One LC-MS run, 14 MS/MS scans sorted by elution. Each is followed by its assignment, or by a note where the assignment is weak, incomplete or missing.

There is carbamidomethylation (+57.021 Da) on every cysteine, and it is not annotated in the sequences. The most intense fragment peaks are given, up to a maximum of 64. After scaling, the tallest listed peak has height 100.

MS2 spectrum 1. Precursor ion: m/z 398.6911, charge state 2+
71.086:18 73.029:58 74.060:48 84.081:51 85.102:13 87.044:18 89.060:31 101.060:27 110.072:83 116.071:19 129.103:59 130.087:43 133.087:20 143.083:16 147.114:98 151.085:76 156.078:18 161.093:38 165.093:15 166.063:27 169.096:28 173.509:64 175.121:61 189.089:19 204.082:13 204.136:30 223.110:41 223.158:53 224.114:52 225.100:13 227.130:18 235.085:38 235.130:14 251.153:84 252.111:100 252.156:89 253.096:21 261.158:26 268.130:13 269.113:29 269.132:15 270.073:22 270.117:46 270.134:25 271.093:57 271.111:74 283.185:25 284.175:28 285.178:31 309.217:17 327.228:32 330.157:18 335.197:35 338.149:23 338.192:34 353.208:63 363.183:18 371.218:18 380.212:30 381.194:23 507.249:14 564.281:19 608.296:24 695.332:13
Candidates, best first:
- TSTSTDGK, strong, 90%
Ion assignments:
* 74.060 = a1
* 84.081 = imm(K-NH3)
* 129.103 = y1-H2O
* 130.087 = y1-NH3
* 147.114 = y1
* 161.093 = a2
* 189.089 = b2
* 204.136 = y2
* 507.249 = y5
* 608.296 = y6
* 695.332 = y7

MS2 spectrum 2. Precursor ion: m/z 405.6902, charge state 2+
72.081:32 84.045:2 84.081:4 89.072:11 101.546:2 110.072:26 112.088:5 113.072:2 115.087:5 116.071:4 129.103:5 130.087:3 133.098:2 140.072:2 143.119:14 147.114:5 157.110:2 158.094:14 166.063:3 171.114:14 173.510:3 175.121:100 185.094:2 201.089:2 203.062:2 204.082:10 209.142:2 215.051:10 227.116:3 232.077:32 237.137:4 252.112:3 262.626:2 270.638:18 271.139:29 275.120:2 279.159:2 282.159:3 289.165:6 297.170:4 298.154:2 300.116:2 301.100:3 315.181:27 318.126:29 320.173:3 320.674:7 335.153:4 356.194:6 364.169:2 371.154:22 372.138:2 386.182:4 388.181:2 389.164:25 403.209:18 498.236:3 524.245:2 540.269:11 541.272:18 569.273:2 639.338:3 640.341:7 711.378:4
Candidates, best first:
- ETSSQMK, moderate, 65%
Ion assignments:
* 84.045 = imm(E-H2O)
* 84.081 = imm(K-NH3)
* 129.103 = y1-H2O
* 130.087 = y1-NH3
* 147.114 = y1
* 300.116 = b3-H2O
* 318.126 = b3

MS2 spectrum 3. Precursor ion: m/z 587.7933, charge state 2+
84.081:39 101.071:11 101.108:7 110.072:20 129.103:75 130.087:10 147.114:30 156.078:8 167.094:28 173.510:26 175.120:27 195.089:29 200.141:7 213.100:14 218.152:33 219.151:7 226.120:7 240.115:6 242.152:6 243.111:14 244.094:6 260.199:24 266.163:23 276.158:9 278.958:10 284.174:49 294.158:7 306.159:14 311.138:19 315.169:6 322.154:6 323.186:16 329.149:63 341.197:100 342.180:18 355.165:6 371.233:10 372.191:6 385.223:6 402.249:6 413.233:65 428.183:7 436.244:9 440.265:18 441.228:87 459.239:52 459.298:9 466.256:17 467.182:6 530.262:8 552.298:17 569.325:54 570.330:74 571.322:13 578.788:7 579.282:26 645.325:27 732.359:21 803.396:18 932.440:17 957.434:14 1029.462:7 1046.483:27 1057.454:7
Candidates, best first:
- KNEASPNTDAK, very strong, 99%
Ion assignments:
* 84.081 = imm(K-NH3)
* 101.108 = a1
* 129.103 = y1-H2O
* 130.087 = y1-NH3
* 147.114 = y1
* 200.141 = y2-H2O
* 218.152 = y2
* 226.120 = b2-NH3
* 315.169 = y3-H2O
* 355.165 = b3-NH3
* 372.191 = b3
* 530.262 = b5
* 578.788 = precursor-H2O++
* 579.282 = precursor-NH3++
* 645.325 = y6
* 732.359 = y7
* 803.396 = y8
* 932.440 = y9
* 957.434 = b9
* 1029.462 = y10-NH3
* 1046.483 = y10

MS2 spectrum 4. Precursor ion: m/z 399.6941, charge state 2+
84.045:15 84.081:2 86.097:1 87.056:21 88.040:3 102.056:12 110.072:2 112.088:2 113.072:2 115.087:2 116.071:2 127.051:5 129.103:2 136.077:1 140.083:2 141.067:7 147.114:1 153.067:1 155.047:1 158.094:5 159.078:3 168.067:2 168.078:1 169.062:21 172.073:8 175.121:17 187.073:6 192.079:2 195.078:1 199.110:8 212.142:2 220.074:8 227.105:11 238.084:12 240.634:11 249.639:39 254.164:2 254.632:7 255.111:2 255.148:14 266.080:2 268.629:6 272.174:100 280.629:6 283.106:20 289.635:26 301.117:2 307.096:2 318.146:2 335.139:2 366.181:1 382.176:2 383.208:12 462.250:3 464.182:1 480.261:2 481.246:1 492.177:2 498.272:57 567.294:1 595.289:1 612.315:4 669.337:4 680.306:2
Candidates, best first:
- EGNPEPR, very strong, 99%
Ion assignments:
* 84.045 = imm(E-H2O)
* 87.056 = imm(N)
* 102.056 = a1
* 112.088 = imm(R-NH3)
* 158.094 = y1-NH3
* 159.078 = a2
* 169.062 = b2-H2O
* 172.073 = internal GN
* 175.121 = y1
* 187.073 = b2
* 199.110 = internal PE-CO
* 227.105 = internal PE
* 240.634 = y4-H2O++
* 249.639 = y4++
* 254.164 = y2-H2O
* 255.148 = y2-NH3
* 272.174 = y2
* 283.106 = b3-H2O
* 301.117 = b3
* 383.208 = y3-H2O
* 480.261 = y4-H2O
* 481.246 = y4-NH3
* 498.272 = y4
* 595.289 = y5-NH3
* 612.315 = y5
* 669.337 = y6

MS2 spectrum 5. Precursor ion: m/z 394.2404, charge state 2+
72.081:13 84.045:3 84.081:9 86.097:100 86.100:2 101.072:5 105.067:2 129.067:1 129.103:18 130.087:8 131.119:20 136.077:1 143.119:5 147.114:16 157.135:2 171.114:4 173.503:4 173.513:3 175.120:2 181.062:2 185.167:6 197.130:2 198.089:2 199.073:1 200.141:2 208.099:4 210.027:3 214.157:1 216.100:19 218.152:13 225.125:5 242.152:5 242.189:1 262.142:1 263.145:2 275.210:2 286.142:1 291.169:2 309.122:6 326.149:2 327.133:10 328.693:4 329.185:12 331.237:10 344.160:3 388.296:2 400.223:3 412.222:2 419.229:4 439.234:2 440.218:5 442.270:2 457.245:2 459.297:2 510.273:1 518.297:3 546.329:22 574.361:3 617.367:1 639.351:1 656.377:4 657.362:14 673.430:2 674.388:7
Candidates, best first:
- LQSQLAK, strong, 90%
Ion assignments:
* 84.045 = imm(Q-NH3)
* 84.081 = imm(K-NH3)
* 86.097 = imm(L/I)
* 101.072 = imm(Q)
* 129.103 = y1-H2O
* 130.087 = y1-NH3
* 147.114 = y1
* 198.089 = internal QS-H2O
* 200.141 = y2-H2O
* 214.157 = a2
* 216.100 = internal QS
* 218.152 = y2
* 225.125 = b2-NH3
* 242.152 = b2
* 326.149 = internal QSQ-H2O
* 328.693 = y6-H2O++
* 329.185 = b3
* 331.237 = y3
* 344.160 = internal QSQ
* 400.223 = internal SQLA
* 439.234 = b4-H2O
* 440.218 = b4-NH3
* 442.270 = y4-NH3
* 457.245 = b4
* 459.297 = y4
* 546.329 = y5
* 656.377 = y6-H2O
* 657.362 = y6-NH3
* 674.388 = y6

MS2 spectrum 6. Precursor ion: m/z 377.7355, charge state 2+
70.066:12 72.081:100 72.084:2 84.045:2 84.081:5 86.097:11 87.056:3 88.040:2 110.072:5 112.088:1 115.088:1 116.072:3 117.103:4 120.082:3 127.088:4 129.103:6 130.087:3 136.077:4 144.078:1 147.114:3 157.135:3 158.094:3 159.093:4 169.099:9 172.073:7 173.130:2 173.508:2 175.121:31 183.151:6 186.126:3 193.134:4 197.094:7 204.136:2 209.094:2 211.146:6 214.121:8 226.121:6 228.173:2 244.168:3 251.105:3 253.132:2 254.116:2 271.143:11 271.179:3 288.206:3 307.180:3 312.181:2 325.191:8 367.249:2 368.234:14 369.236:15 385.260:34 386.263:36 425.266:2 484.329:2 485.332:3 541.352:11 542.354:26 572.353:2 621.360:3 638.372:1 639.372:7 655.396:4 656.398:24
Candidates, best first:
- VNGVPLR, very strong, 99%
Ion assignments:
* 70.066 = imm(P)
* 72.081 = imm(V)
* 86.097 = imm(L/I)
* 87.056 = imm(N)
* 112.088 = imm(R-NH3)
* 144.078 = internal NG-CO
* 158.094 = y1-NH3
* 172.073 = internal NG
* 175.121 = y1
* 183.151 = internal PL-CO
* 186.126 = a2
* 197.094 = b2-NH3
* 211.146 = internal PL
* 214.121 = b2
* 253.132 = b3-H2O
* 254.116 = b3-NH3
* 271.143 = b3
* 271.179 = y5++
* 288.206 = y2
* 367.249 = y3-H2O
* 368.234 = y3-NH3
* 385.260 = y3
* 484.329 = y4
* 541.352 = y5
* 638.372 = y6-NH3
* 655.396 = y6

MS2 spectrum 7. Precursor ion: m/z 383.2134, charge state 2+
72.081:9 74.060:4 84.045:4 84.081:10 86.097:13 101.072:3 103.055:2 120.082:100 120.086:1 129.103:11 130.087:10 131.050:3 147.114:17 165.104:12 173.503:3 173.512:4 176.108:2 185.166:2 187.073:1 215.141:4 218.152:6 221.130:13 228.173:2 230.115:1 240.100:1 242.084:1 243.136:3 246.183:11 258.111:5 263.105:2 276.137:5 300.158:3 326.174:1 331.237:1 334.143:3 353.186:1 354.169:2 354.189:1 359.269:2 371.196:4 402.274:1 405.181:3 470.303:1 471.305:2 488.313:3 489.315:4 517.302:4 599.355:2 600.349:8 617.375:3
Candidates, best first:
- TFDAIAK, strong, 95%
Ion assignments:
* 74.060 = a1
* 84.081 = imm(K-NH3)
* 86.097 = imm(L/I)
* 120.082 = imm(F)
* 129.103 = y1-H2O
* 130.087 = y1-NH3
* 147.114 = y1
* 187.073 = internal DA
* 218.152 = y2
* 221.130 = a2
* 263.105 = internal FD
* 300.158 = internal DAI
* 331.237 = y3
* 334.143 = internal FDA
* 371.196 = internal DAIA
* 402.274 = y4
* 517.302 = y5

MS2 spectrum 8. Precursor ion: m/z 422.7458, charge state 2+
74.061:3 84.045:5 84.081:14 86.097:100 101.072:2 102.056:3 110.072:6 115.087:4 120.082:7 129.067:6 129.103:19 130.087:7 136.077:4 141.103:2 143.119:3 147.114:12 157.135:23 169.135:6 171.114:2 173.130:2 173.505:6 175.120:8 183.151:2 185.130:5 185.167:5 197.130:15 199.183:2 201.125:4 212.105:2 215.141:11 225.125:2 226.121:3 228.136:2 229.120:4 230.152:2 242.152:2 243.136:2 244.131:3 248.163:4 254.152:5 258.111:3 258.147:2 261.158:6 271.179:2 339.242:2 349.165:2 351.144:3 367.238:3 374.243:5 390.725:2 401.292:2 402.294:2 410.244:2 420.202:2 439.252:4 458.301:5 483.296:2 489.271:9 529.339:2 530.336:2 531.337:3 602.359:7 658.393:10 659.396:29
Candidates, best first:
- EILDLNK, very strong, 99%
Ion assignments:
* 84.045 = imm(E-H2O)
* 84.081 = imm(K-NH3)
* 86.097 = imm(L/I)
* 102.056 = a1
* 129.103 = y1-H2O
* 130.087 = y1-NH3
* 147.114 = y1
* 215.141 = a2
* 225.125 = b2-H2O
* 243.136 = b2
* 244.131 = y2-NH3
* 261.158 = y2
* 374.243 = y3
* 489.271 = y4
* 602.359 = y5

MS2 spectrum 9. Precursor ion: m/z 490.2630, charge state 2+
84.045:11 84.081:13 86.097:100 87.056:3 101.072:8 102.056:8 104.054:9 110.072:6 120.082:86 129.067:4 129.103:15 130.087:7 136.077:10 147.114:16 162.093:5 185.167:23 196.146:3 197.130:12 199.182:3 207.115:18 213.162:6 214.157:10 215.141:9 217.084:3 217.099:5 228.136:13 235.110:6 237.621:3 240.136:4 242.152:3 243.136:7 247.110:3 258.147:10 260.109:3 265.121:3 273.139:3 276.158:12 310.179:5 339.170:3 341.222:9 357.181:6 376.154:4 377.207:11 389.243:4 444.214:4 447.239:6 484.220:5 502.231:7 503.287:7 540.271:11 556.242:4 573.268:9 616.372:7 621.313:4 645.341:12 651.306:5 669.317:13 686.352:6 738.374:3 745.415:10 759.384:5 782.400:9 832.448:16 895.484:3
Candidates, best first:
- FSEINIEK, very strong, 99%
Ion assignments:
* 84.045 = imm(E-H2O)
* 84.081 = imm(K-NH3)
* 86.097 = imm(L/I)
* 87.056 = imm(N)
* 102.056 = imm(E)
* 120.082 = imm(F)
* 129.103 = y1-H2O
* 130.087 = y1-NH3
* 147.114 = y1
* 207.115 = a2
* 215.141 = internal EI-CO
* 217.084 = internal SE
* 217.099 = b2-H2O
* 228.136 = internal IN
* 235.110 = b2
* 243.136 = internal EI
* 258.147 = y2-H2O
* 276.158 = y2
* 339.170 = internal EIN-H2O
* 341.222 = internal INI
* 357.181 = internal EIN
* 389.243 = y3
* 444.214 = internal SEIN
* 503.287 = y4
* 573.268 = b5-H2O
* 616.372 = y5
* 686.352 = b6-H2O
* 745.415 = y6
* 832.448 = y7
Likely also present: DKGNSALLEYTEK (3+), giving y3 377.207, b5 502.231, y4 540.271, y5 669.317, y6 782.400, y7 895.484

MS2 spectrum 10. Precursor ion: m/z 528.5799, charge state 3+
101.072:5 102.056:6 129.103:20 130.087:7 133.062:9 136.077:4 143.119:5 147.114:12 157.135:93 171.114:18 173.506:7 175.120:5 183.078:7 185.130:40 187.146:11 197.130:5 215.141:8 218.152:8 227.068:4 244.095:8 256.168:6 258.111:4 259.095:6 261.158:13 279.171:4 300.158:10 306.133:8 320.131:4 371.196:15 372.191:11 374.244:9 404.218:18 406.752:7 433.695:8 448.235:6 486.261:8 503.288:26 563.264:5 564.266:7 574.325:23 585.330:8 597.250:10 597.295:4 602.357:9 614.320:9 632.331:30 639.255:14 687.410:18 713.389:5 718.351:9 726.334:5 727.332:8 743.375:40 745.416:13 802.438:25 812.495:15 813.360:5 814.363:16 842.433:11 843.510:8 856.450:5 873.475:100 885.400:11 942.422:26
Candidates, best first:
- DDRDHINPDDLMK, strong, 90%
Ion assignments:
* 129.103 = y1-H2O
* 130.087 = y1-NH3
* 147.114 = y1
* 320.131 = b5++
* 433.695 = b7++
* 597.250 = b10++
* 639.255 = b5
* 718.351 = y6
* 726.334 = y12-NH3++

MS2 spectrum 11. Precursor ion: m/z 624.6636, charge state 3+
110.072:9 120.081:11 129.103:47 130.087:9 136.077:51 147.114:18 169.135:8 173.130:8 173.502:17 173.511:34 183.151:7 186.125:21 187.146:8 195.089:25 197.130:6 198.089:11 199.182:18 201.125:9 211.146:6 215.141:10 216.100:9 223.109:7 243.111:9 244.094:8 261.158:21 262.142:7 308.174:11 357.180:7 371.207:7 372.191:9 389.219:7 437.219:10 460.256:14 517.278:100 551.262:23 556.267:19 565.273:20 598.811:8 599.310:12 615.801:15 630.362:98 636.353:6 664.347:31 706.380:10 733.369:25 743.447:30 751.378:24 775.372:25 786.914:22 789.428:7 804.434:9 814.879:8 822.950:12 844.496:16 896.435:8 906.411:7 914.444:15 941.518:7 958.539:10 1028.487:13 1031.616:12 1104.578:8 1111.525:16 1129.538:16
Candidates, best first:
- GHLENISYNTLIGAQNK, very strong, 99%
Ion assignments:
* 110.072 = imm(H)
* 129.103 = y1-H2O
* 130.087 = y1-NH3
* 136.077 = imm(Y)
* 147.114 = y1
* 173.130 = internal IS-CO
* 187.146 = internal TL-CO
* 195.089 = b2
* 197.130 = internal TL-H2O
* 198.089 = internal NT-H2O
* 201.125 = internal IS
* 215.141 = internal TL
* 216.100 = internal NT
* 243.111 = internal QN
* 244.094 = internal EN
* 261.158 = y2
* 308.174 = b3
* 357.180 = internal LEN
* 371.207 = y3-H2O
* 372.191 = y3-NH3
* 389.219 = y3
* 437.219 = b4
* 460.256 = y4
* 517.278 = y5
* 551.262 = b5
* 556.267 = b10-H2O++
* 565.273 = b10++
* 630.362 = y6
* 636.353 = a6
* 664.347 = b6
* 733.369 = b7-H2O
* 743.447 = y7
* 751.378 = b7
* 844.496 = y8
* 896.435 = b8-H2O
* 914.444 = b8
* 941.518 = y9-NH3
* 958.539 = y9
* 1028.487 = b9
* 1104.578 = y10-NH3
* 1111.525 = b10-H2O
* 1129.538 = b10

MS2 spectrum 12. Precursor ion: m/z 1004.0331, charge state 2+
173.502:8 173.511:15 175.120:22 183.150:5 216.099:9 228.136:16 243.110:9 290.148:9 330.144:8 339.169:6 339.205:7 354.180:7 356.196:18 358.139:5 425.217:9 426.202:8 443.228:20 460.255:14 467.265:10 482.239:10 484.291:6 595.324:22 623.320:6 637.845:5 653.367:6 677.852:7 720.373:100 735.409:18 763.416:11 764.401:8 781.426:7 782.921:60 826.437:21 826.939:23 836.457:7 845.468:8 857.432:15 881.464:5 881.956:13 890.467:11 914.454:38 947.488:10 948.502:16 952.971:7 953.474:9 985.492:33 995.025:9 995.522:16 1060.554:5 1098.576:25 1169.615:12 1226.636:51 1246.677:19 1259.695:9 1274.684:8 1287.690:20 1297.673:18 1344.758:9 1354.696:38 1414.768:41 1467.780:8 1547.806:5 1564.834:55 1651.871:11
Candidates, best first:
- LNQSPLGAGALAGHPYGIDR, very strong, 99%
Ion assignments:
* 175.120 = y1
* 216.099 = internal QS
* 228.136 = b2
* 243.110 = internal NQ
* 290.148 = y2
* 330.144 = internal NQS
* 339.169 = b3-NH3
* 339.205 = internal PLGA
* 356.196 = b3
* 425.217 = b4-H2O
* 426.202 = b4-NH3
* 443.228 = b4
* 460.255 = y4
* 467.265 = internal PLGAGA
* 623.320 = y5
* 653.367 = b6
* 677.852 = y14++
* 720.373 = y6
* 763.416 = b8-H2O
* 764.401 = b8-NH3
* 781.426 = b8
* 782.921 = y16++
* 826.437 = y17++
* 826.939 = y17++ M+1
* 857.432 = y7
* 881.464 = y18-H2O++
* 881.956 = y18-NH3++
* 890.467 = y18++
* 914.454 = y8
* 947.488 = y19++
* 985.492 = y9
* 995.025 = precursor-H2O++
* 995.522 = precursor-NH3++
* 1098.576 = y10
* 1169.615 = y11
* 1226.636 = y12
* 1259.695 = a14
* 1287.690 = b14
* 1297.673 = y13
* 1354.696 = y14
* 1467.780 = y15
* 1547.806 = b16
* 1564.834 = y16
* 1651.871 = y17

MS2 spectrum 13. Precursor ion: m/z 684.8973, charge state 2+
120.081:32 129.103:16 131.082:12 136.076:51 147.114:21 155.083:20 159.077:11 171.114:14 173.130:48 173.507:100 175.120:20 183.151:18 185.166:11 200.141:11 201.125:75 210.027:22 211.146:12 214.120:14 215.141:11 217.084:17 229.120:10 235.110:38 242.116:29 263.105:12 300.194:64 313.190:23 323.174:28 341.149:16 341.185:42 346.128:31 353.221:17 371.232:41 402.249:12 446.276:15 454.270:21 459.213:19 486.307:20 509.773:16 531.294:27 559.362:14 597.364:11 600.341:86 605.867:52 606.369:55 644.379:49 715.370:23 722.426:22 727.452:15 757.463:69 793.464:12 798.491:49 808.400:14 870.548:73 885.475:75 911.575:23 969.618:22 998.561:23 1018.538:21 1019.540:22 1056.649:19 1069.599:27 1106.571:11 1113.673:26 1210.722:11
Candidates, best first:
- SLVALGIDPQDLK, very strong, 99%
Ion assignments:
* 129.103 = y1-H2O
* 147.114 = y1
* 173.130 = a2
* 201.125 = b2
* 300.194 = b3
* 341.149 = internal DPQ
* 353.221 = b4-H2O
* 371.232 = b4
* 600.341 = y5
* 715.370 = y6
* 885.475 = y8
* 998.561 = y9
* 1069.599 = y10

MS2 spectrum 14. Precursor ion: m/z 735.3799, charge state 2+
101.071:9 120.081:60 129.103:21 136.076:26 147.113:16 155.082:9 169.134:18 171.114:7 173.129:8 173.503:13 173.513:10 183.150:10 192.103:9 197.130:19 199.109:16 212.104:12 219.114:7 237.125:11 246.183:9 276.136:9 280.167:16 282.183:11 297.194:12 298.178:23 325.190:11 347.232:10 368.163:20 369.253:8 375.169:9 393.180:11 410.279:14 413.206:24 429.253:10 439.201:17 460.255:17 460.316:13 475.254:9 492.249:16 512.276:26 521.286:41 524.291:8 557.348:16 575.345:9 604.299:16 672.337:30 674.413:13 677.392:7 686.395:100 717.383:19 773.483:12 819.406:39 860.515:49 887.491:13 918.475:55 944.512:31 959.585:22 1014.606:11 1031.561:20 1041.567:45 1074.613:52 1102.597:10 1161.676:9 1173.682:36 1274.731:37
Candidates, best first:
- YGFAIVFPDTSPR, very strong, 99%
Ion assignments:
* 120.081 = imm(F)
* 136.076 = imm(Y)
* 276.136 = internal GFA
* 368.163 = b3
* 439.201 = b4
* 460.255 = y4
* 672.337 = y6
* 819.406 = y7
* 918.475 = y8
* 1031.561 = y9
* 1102.597 = y10

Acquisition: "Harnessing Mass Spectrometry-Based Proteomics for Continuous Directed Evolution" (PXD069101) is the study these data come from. Source organism: Saccharomyces cerevisiae. Conditions of this sample: method: nano C18 LC, Orbitrap Fusion DDA, label-free. The digest was prepared with trypsin. Fragmentation = HCD.